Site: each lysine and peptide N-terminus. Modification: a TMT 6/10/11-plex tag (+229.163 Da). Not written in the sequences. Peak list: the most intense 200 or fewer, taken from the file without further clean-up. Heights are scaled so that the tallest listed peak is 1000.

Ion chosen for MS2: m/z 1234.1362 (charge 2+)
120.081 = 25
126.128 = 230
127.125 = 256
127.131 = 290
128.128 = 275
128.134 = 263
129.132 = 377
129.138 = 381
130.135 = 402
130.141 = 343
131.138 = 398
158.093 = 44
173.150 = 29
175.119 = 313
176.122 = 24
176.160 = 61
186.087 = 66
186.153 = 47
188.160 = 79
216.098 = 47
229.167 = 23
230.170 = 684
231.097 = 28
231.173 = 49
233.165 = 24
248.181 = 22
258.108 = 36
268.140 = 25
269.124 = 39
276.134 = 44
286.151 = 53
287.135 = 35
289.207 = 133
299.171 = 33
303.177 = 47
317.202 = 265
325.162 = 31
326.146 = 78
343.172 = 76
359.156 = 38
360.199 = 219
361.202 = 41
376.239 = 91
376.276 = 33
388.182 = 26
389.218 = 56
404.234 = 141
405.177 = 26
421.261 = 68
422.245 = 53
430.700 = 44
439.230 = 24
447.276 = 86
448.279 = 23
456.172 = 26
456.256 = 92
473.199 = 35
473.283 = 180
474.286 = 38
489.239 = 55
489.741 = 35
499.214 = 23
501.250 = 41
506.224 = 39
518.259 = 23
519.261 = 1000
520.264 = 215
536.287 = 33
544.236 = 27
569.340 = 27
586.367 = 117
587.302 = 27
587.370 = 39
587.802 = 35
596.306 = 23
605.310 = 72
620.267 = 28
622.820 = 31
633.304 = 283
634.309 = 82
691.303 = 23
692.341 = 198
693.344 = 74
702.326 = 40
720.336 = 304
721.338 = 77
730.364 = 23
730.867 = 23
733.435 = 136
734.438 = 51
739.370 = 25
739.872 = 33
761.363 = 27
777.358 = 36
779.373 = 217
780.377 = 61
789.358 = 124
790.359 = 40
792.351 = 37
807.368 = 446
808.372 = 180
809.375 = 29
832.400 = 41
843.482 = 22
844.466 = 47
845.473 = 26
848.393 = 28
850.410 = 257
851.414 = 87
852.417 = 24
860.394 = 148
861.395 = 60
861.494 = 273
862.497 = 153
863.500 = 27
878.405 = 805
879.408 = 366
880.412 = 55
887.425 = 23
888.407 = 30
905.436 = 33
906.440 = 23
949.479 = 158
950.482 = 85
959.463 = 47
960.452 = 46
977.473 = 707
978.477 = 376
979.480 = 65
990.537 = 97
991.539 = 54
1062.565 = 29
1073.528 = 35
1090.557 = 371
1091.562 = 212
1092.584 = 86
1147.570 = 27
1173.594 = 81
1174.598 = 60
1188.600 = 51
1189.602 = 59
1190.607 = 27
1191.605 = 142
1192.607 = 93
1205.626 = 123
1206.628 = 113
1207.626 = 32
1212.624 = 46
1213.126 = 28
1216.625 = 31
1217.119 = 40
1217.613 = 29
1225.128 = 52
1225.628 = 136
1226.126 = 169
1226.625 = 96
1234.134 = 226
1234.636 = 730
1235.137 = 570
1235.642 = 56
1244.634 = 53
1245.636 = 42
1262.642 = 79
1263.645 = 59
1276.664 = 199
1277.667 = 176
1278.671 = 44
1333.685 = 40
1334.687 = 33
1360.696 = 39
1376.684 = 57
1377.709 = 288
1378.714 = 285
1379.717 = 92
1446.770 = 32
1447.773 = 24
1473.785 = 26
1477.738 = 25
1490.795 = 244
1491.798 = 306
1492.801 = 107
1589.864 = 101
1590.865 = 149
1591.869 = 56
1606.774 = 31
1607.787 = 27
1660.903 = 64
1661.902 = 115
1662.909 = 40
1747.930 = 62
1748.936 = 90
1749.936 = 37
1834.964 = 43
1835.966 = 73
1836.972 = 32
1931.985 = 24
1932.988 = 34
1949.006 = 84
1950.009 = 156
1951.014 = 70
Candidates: {"SSDNSSAVLTANTEQFIIGQR": "99%"}
Molecular formula: C101[13C]4H172N29[15N]O38; Calculated monoisotopic mass: 2466.2553 Da; Matched intensity: 86%; Protein: RE02410p (CLIP-190-RC, E6PBX3); Precursor neutral mass: 2466.258 Da; Residues the ladder does not order: none
Interpreted peaks: Imm-F at 120.081, reporter at 126.128, reporter at 127.125, reporter at 127.131, reporter at 128.128, reporter at 128.134, reporter at 129.132, reporter at 129.138, reporter at 130.135, reporter at 130.141, reporter at 131.138, y1-NH3 at 158.093, y1 at 175.119, y1 iso1 at 176.122, int AN at 186.087, int NT at 216.098, intact tag at 230.170, int TE at 231.097, intact tag iso1 at 231.173, int EQ at 258.108, int TAN-H2O at 269.124, int QF at 276.134, y2-NH3 at 286.151, int TAN at 287.135, a1 at 289.207, int IGQ at 299.171, y2 at 303.177, b1 at 317.202, y3-NH3 at 343.172, int TEQ at 359.156, y3 at 360.199, y3 iso1 at 361.202, a2 at 376.239, int TANT at 388.182, int QFI at 389.218, b2 at 404.234, int EQF at 405.177, y4-NH3 at 456.256, int NTEQ at 473.199, y4 at 473.283, y4 iso1 at 474.286, b3-H2O at 501.250, int TEQF at 506.224, int EQFI at 518.259, b3 at 519.261, b3 iso1 at 520.264, y5-NH3 at 569.340, y5 at 586.367, y5 iso1 at 587.370, a4 at 605.310, b4 at 633.304, b4 iso1 at 634.309, a5 at 692.341, a5 iso1 at 693.344, b5-H2O at 702.326, b5 at 720.336, b5 iso1 at 721.338, y6 at 733.435, y6 iso1 at 734.438, a6 at 779.373, a6 iso1 at 780.377, b6-H2O at 789.358, b6-H2O iso1 at 790.359, b6 at 807.368, b6 iso1 at 808.372, b6 iso2 at 809.375, y7-NH3 at 844.466, y7-NH3 iso1 at 845.473, a7 at 850.410, a7 iso1 at 851.414, a7 iso2 at 852.417, b7-H2O at 860.394, b7-H2O iso1 at 861.395, y7 at 861.494, y7 iso1 at 862.497, y7 iso2 at 863.500, b7 at 878.405, b7 iso1 at 879.408, b7 iso2 at 880.412, a8 at 949.479, a8 iso1 at 950.482, b8-H2O at 959.463, b8-NH3 at 960.452, b8 at 977.473, b8 iso1 at 978.477, b8 iso2 at 979.480, y8 at 990.537, y8 iso1 at 991.539, a9 at 1062.565, b9-NH3 at 1073.528, b9 at 1090.557, b9 iso1 at 1091.562, b10-H2O at 1173.594, b10-H2O iso1 at 1174.598, y10-NH3 at 1188.600, y10-NH3 iso1 at 1189.602, y10-NH3 iso2 at 1190.607, b10 at 1191.605, b10 iso1 at 1192.607, y10 at 1205.626, y10 iso1 at 1206.628, y10 iso2 at 1207.626, precursor-H2O^2 at 1225.128, precursor-NH3^2 at 1225.628, precursor-NH3^2 iso1 at 1226.126, precursor-NH3^2 iso2 at 1226.625, precursor^2 at 1234.134, b11-H2O at 1244.634, b11-H2O iso1 at 1245.636, b11 at 1262.642, b11 iso1 at 1263.645, y11 at 1276.664, y11 iso1 at 1277.667, y11 iso2 at 1278.671, y12-NH3 at 1360.696, b12 at 1376.684, y12 at 1377.709, y12 iso1 at 1378.714, y12 iso2 at 1379.717, b13 at 1477.738, y13 at 1490.795, y13 iso1 at 1491.798, y13 iso2 at 1492.801, y14 at 1589.864, y14 iso1 at 1590.865, y14 iso2 at 1591.869, b14 at 1606.774, b14 iso1 at 1607.787, y15 at 1660.903, y15 iso1 at 1661.902, y15 iso2 at 1662.909, y16 at 1747.930, y16 iso1 at 1748.936, y16 iso2 at 1749.936, y17 at 1834.964, y17 iso1 at 1835.966, y17 iso2 at 1836.972, y18-NH3 at 1931.985, y18-NH3 iso1 at 1932.988, y18 at 1949.006, y18 iso1 at 1950.009, y18 iso2 at 1951.014

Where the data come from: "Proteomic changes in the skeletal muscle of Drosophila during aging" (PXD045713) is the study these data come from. The sample material stems from Drosophila melanogaster. Experimental condition: run type: fraction series; strain: w1118; material: thorax (skeletal muscle), male; mixed conditions: age 1 week and 8 weeks; fraction: 14. The protease used was trypsin. Fragment spectra were generated by HCD and measured on Orbitrap Fusion.